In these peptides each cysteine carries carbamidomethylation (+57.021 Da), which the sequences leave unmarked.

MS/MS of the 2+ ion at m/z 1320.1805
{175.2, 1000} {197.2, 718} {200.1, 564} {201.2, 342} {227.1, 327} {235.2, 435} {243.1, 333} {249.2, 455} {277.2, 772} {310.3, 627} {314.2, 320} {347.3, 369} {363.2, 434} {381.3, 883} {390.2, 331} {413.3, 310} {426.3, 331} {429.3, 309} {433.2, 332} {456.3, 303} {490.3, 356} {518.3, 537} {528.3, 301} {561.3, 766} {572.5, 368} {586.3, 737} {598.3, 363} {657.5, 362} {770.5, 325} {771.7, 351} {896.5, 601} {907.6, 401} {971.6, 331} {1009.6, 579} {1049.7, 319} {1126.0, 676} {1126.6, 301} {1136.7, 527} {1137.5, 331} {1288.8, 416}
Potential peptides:
* FEIPVIAHPTDALVSPEFAIEMGR (90%)
Modified residues: none | Elemental formula: C121H187N29O35S | Calculated mass: 2638.3465 Da | Mass error: -0.0 ppm | Intensity explained: 31% | Bond coverage: 9 of 23 | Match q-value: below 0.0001 | Species: Mycolicibacterium smegmatis | Order taken from the database: F1-E2, P4-V5, I6-A7, P9-V14, P16-E21, M22-G23
Peak identities: 175.2 -> y(1), 249.2 -> a(2), 277.2 -> b(2), 363.2 -> y(3), 390.2 -> b(3), 586.3 -> b(5), 770.5 -> b(7), 907.6 -> b(8), 1049.7 -> y(9), 1136.7 -> y(10), 1137.5 -> y(10) isotope

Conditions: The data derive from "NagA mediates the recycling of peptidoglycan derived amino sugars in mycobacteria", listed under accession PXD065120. Sample source (organism): Mycolicibacterium smegmatis. Conditions of this sample: material: whole cells; medium: Middlebrook 7H9; time: mid-exponential phase (OD600 0.8); genotype: wild type. Protease used: trypsin. Spectra were acquired on Orbitrap Fusion. Expect fragment mass errors of up to 0.5 m/z.